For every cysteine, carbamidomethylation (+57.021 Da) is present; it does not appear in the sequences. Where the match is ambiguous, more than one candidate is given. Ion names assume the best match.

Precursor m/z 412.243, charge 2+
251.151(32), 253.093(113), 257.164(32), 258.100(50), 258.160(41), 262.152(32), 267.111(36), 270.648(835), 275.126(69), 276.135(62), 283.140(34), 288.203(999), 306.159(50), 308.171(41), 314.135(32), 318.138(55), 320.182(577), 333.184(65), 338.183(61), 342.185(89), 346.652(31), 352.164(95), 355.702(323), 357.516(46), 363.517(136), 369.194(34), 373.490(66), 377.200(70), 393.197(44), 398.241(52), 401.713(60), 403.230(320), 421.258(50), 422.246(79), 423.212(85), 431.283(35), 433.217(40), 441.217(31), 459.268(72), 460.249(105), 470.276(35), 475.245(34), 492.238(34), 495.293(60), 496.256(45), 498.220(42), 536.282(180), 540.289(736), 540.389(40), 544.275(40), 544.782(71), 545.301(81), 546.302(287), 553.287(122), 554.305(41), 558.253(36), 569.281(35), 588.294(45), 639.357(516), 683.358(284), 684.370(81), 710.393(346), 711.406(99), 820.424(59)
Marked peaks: 288.203 (y2 +IR), 403.230 (y3 +D), 540.289 (y4 +H), 270.648 (y4++), 639.357 (y5 +V), 320.182 (y5++), 710.393 (y6 +A), 355.702 (y6++), 421.258 (b4), 536.282 (b5 +D), 253.093 (internal HD), 308.171 (internal AVH), 352.164 (internal VHD)
Proposed sequence: LAVHDIR
Confidence: 70%
Alternatives: LAVHDLR - 30%
Leucine and isoleucine cannot be told apart here.
Measured neutral mass: 822.471 Da

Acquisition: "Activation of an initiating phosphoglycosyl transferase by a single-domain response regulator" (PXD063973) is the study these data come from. The specimen is from Myxococcus xanthus DK 1622. Recorded for this sample: strain: DK1622 background; material: cells. Protease for the digest: trypsin. Acquisition: HCD on Orbitrap Exploris 480.